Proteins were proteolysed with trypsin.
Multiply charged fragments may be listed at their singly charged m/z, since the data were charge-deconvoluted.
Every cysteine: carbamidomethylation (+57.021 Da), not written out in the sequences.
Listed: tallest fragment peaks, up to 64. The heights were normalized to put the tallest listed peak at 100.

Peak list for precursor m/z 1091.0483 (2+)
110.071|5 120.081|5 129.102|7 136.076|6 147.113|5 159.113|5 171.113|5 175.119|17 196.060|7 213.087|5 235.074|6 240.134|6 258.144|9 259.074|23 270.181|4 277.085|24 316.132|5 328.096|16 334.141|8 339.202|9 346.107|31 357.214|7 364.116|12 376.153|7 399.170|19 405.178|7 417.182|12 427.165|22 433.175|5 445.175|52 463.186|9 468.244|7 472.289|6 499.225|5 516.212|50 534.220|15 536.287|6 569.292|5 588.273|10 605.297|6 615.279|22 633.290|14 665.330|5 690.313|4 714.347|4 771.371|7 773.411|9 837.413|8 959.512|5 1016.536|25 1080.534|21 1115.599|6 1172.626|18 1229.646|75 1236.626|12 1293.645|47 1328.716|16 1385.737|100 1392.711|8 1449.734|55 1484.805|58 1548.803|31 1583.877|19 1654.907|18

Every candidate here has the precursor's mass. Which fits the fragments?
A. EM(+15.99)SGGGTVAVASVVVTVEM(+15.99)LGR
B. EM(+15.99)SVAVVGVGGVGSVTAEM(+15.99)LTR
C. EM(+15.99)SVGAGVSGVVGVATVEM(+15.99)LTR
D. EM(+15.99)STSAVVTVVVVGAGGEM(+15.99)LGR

B - EM(+15.99)SVAVVGVGGVGSVTAEM(+15.99)LTR. b and y ions matched in the spectrum: 3 for A, 15 for B, 6 for C and 3 for D.

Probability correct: 99%
Fragment ions: 175.119 y1, 536.287 y4, 665.330 y5, 837.413 y7, 1080.534 y10, 1236.626 y12, 1293.645 y13, 1392.711 y14, 1449.734 y15, 1548.803 y16, 277.085 b2, 364.116 b3, 463.186 b4, 534.220 b5, 633.290 b6, 472.289 y4-CH4SO, 773.411 y7-CH4SO, 959.512 y9-CH4SO, 1016.536 y10-CH4SO, 1115.599 y11-CH4SO, 1172.626 y12-CH4SO, 1229.646 y13-CH4SO, 1328.716 y14-CH4SO, 1385.737 y15-CH4SO, 1484.805 y16-CH4SO, 1583.877 y17-CH4SO, 1654.907 y18-CH4SO, 213.087 b2-CH4SO, 259.074 b2-H2O, 346.107 b3-H2O, 445.175 b4-H2O, 516.212 b5-H2O, 569.292 b6-CH4SO, 615.279 b6-H2O, 714.347 b7-H2O, 771.371 b8-H2O, 605.297 a6, 171.113 int VA, 235.074 int M(+15.99)S, 240.134 int SVA-H2O, 258.144 int SVA, 270.181 int VAV, 316.132 int M(+15.99)SV-H2O, 334.141 int M(+15.99)SV, 357.214 int SVAV, 405.178 int M(+15.99)SVA